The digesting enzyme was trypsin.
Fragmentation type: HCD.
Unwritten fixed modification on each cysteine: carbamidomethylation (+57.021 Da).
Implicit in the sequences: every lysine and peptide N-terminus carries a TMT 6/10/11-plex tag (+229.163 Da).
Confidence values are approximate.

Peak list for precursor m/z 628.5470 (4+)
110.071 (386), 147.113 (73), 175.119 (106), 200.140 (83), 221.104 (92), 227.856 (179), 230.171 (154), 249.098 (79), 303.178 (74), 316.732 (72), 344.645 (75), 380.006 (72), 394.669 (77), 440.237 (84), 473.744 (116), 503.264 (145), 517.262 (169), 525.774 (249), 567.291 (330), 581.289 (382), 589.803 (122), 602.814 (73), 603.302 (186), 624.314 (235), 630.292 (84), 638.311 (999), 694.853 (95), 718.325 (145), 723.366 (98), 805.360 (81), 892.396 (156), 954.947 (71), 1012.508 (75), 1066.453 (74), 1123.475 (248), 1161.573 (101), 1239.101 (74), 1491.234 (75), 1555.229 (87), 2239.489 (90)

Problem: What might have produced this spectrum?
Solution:
1) SDRPSSSSQNIGSSSSN[+0.9840]YHQR (confidence 0.99)

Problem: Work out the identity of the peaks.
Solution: 110.071 imm H, 175.119 y1, 230.171 cleaved tag, 303.178 y2, 394.669 y6-NH3^2, 440.237 y3, 473.744 b7^2, 517.262 b8^2, 581.289 b9^2, 603.302 y4, 638.311 b10^2, 694.853 b11^2, 718.325 y5, 723.366 b12^2, 805.360 y6, 892.396 y7, 954.947 b17^2, 1066.453 y9, 1123.475 y10, 1161.573 b9

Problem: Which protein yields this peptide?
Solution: Ciz1 zinc finger protein, isoform A (Ciz1, Q9VT61), residues 128 to 148.

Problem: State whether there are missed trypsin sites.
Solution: None.